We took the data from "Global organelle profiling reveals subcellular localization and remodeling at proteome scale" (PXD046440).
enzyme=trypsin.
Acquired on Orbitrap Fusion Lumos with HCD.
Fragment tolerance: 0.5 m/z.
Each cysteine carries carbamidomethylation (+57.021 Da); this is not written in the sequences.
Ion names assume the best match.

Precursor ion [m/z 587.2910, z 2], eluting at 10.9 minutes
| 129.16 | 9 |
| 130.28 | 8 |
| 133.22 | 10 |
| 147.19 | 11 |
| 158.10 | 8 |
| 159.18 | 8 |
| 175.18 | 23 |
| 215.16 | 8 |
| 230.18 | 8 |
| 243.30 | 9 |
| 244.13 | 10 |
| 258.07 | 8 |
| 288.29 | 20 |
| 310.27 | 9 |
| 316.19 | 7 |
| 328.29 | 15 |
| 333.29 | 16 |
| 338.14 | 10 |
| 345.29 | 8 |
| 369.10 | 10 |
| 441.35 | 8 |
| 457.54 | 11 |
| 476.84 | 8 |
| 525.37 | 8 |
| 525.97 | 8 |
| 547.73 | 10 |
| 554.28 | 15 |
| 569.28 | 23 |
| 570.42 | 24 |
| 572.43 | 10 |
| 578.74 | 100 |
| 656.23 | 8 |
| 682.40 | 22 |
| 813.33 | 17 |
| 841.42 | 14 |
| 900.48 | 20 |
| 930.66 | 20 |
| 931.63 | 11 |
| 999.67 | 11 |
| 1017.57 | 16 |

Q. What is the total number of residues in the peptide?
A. A total of 10 residues.

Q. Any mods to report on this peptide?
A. No.

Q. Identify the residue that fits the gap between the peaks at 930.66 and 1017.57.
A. That is a gap of 86.91, so it matches serine (S) (residue mass 87.03).

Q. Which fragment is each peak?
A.
* 175.18 = y1 +R
* 333.29 = y3 +TG
* 930.66 = y8
* 1017.57 = y9 +S
* 244.13 = b2 +RS
* 841.42 = b7
* 999.67 = b9 +TG
* 158.10 = y1-NH3
* 215.16 = y2-NH3
* 316.19 = y3-NH3
* 129.16 = a1
* 570.42 = a5
* 578.74 = precursor-H2O++
* 931.63 = y8 isotope

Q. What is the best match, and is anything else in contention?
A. RSPAWNETGR
Confidence: 99%
Not ruled out: none in contention

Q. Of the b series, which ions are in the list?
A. b2, b7 and b9.